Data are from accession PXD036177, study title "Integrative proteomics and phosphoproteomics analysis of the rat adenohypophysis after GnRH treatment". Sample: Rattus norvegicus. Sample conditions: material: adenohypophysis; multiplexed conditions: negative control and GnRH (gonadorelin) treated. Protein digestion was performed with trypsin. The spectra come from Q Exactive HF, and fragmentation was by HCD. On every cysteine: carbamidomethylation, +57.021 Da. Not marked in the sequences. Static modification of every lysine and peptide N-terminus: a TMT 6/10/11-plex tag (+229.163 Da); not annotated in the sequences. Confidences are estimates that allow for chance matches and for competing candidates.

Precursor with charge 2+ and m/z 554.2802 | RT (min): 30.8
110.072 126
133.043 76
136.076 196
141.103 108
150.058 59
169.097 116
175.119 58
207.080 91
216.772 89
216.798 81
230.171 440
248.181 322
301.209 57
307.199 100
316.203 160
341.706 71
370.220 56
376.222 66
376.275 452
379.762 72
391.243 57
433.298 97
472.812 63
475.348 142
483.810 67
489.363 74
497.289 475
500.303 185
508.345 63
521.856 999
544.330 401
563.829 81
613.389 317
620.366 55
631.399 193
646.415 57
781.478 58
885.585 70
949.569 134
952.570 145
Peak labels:
133.043  imm. C(cam)
150.058  y1
207.080  y2
230.171  intact tag
301.209  b1
500.303  b3
613.389  b4
Peptide: AAQLCGAGM
Chance of being right: 75%
Alternatives: none of these (prob. 25%)